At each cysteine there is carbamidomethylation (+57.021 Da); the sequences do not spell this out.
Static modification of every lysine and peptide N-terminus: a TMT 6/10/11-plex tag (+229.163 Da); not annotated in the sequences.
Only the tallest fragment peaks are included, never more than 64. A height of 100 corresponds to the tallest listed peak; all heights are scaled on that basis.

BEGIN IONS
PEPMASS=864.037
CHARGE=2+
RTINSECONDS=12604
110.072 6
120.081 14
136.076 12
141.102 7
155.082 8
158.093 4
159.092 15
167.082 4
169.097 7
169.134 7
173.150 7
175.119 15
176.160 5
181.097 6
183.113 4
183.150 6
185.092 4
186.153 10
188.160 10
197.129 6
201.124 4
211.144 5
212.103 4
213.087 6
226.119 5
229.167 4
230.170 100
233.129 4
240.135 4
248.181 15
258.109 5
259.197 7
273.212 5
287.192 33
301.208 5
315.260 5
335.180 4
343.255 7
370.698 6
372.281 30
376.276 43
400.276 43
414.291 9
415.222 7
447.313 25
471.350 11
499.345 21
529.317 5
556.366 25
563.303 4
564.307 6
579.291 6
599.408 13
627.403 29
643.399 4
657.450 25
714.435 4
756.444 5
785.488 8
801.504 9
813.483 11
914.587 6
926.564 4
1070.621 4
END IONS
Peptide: GLVGAWLGSPLAK
Probability: 99%
PTMs: only the fixed ones
Chemical formula: C76[13C]8H137N17[15N]2O19
Explained intensity: 65%
Backbone bonds with an ion: 10 of 12
Source protein: Uncharacterized protein (EMIHUDRAFT_311445, R1FZB5)
Residues: 104-116
Neutral mass: 1726.059 Da
Order taken from the database: G8-S9, P10-L11
Fragment matches: 376.276 (y1) | 447.313 (y2) | 657.450 (y4) | 801.504 (y6) | 914.587 (y7) | 287.192 (b1) | 400.276 (b2) | 499.345 (b3) | 556.366 (b4) | 627.403 (b5) | 813.483 (b6) | 926.564 (b7) | 1070.621 (b9) | 259.197 (a1) | 372.281 (a2) | 471.350 (a3) | 599.408 (a5) | 785.488 (a6) | 167.082 (int SP-H2O) | 183.150 (int PL-CO) | 185.092 (int SP) | 211.144 (int PL) | 159.092 (immonium W) | 230.170 (cleaved tag)

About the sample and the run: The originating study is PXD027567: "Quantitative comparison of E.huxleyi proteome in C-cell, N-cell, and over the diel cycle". Sample origin: Emiliania huxleyi. Quantitative TMT proteomics of whole-cell Emiliania huxleyi proteome over a 24 hour light/dark cycle, and comparing calcifying C-cells with non-calcifying N-cells. The design samples time points across the diel cycle. The proteins had been digested by trypsin. The peptide ions were fragmented by HCD; the mass spectrometer was Q Exactive HF.